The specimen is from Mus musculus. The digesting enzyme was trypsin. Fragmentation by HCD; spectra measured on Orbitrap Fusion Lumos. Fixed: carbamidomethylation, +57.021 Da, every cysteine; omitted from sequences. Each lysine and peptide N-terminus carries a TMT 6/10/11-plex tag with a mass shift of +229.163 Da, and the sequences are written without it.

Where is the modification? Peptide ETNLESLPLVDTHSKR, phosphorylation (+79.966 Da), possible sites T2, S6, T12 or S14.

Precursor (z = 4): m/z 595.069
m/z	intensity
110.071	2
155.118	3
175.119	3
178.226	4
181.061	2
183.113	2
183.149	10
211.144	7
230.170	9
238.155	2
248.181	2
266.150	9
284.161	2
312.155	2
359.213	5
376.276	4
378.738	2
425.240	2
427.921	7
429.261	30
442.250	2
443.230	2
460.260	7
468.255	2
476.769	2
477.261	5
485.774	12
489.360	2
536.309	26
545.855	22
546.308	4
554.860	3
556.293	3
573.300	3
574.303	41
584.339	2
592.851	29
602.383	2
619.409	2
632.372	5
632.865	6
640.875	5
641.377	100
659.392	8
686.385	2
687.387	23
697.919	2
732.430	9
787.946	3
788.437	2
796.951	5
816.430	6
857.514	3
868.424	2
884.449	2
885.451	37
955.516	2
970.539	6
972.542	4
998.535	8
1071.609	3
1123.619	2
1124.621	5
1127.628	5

b2 at 460.260, b3 at 574.303 and b4 at 687.387: consistent with S6, not with T2. A fit to y5++ at 429.261, y8++ at 592.851 and y9++ at 641.377 is obtained with S6 and not with T12. Placement on S6 fits y5++ at 429.261, y8++ at 592.851 and y9++ at 641.377; placement on S14 does not. The residue carrying it is S6: ETNLES(+79.97)LPLVDTHSKR.

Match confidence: secure, 99%
Ion assignments:
ion	m/z
y9++	641.38
b3	574.30
b6-H3PO4	885.45
y5++	429.26
y8++	592.85
y7++	536.31
b4	687.39
internal-LP-CO	183.15
y11-H3PO4++	732.43
cleaved tag	230.17
a4	659.39
b7-H3PO4	998.54
internal-LP	211.14
y9+++	427.92
b2	460.26
y9-NH3++	632.87
b5	816.43
y9-H2O++	632.37
y12-H3PO4++	796.95
b1	359.21
y6	972.54
a3	546.31
y7	1071.61
y1	175.12
y5	857.51
b3-H2O	556.29
b2-H2O	442.25
y10++	697.92
a5	788.44
internal-PLVD	425.24
y3	619.41
immonium H	110.07
y3-NH3	602.38
y8-NH3++	584.34
y4++	378.74
y6-NH3	955.52